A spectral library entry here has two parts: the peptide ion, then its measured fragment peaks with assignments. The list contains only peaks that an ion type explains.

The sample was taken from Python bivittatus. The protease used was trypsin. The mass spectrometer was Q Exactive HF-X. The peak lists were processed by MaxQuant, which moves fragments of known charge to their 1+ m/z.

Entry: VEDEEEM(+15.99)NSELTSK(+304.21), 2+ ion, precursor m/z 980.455
201.1234 91 [a2]
217.0818 39 [int. SE]
229.1183 121 [b2]
241.0818 70 [int. EE-H2O]
245.0768 187 [int. ED]
259.0755 36 [int. EM(+15.99)-H2O]
259.0923 116 [int. EE]
262.0855 62 [int. M(+15.99)N]
277.0850 53 [int. EM(+15.99)]
305.2143 51 [whole tag]
344.1451 166 [b3]
349.1175 30 [int. M(+15.99)NS]
356.1087 91 [int. EDE-H2O]
370.1245 40 [int. EEE-H2O]
374.1192 199 [int. EDE]
388.1169 86 [int. EEM(+15.99)-H2O]
388.1353 34 [int. EEE]
406.1276 57 [int. EEM(+15.99)]
445.1931 33 [a4]
451.3198 421 [y1]
473.1880 87 [b4]
478.1601 27 [int. EM(+15.99)NS]
503.1633 105 [int. EDEE]
538.3522 793 [y2]
584.2205 42 [b5-H2O]
602.2315 84 [b5]
621.3893 35 [y3-H2O]
639.3997 1000 [y3]
713.2624 32 [b6-H2O]
731.2736 65 [b6]
734.4725 48 [y4-H2O]
752.4837 624 [y4]
814.3108 32 [b7-CH4SO]
863.5157 87 [y5-H2O]
878.3081 42 [b7]
881.5266 362 [y5]
950.5482 62 [y6-H2O]
968.5583 415 [y6]
1064.5908 39 [y7-H2O]
1065.5759 86 [y7-NH3]
1082.6011 336 [y7]
1165.6384 171 [y8-CH4SO]
1229.6372 118 [y8]
1294.6814 102 [y9-CH4SO]
1340.6578 31 [y9-H2O]
1358.6803 70 [y9]
1423.7205 29 [y10-CH4SO]
Posterior probability: 99%